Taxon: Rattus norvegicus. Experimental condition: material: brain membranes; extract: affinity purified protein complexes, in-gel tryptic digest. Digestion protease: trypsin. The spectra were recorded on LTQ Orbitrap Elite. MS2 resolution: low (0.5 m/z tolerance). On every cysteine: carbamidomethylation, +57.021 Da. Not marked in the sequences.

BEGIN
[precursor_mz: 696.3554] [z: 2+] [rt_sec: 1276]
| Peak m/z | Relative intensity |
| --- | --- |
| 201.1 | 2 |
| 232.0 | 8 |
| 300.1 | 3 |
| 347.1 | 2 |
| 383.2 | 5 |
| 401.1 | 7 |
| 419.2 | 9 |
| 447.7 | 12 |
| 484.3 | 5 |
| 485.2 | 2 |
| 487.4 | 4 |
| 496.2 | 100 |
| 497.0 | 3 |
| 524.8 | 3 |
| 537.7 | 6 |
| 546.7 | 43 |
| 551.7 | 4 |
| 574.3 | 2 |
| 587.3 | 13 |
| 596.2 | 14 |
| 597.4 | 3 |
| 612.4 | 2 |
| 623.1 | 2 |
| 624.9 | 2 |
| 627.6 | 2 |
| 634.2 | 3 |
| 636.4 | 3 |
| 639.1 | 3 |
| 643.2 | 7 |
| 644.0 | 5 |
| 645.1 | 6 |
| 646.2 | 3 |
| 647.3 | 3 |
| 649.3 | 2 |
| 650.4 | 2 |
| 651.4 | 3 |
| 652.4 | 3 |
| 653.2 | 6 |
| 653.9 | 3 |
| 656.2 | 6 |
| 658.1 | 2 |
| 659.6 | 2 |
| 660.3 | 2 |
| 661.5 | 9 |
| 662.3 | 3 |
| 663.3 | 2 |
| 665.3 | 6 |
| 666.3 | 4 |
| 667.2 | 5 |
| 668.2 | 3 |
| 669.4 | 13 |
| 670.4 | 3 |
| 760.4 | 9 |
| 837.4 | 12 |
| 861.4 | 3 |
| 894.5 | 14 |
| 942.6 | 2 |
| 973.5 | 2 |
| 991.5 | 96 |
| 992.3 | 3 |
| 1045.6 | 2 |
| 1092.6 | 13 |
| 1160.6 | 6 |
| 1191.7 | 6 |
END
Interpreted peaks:
- y3 +DGR, 347.1
- y4 +H, 484.3
- y5 +Q, 612.4
- y6 +G, 669.4
- y8 +PA, 837.4
- y8^2, 419.2
- y9 +G, 894.5
- y9^2, 447.7
- y10 +P, 991.5
- y10^2, 496.2
- y11 +T, 1092.6
- y11^2, 546.7
- y12 +V, 1191.7
- y12^2, 596.2
- b3 +TVV, 300.1
- b4 +T, 401.1
- b7 +PGP, 652.4
- b11, 1045.6
- b12 +D, 1160.6
- y6-H2O, 651.4
- y10-H2O, 973.5
- y12-H2O^2, 587.3
- b4-H2O, 383.2
- y4 M+1, 485.2
- y6 M+1, 670.4
- y10 M+1, 992.3
Peptide: TVVTPGPAGQHDGR
Match confidence: very strong, 99%
Runners-up: -
Mods: none
Formula: C58H94N20O20
Monoisotopic mass: 1390.6953 Da
Intensity explained: 73%
Bonds covered: 11 of 13
Residues the ladder does not order: T1-V2, G13-R14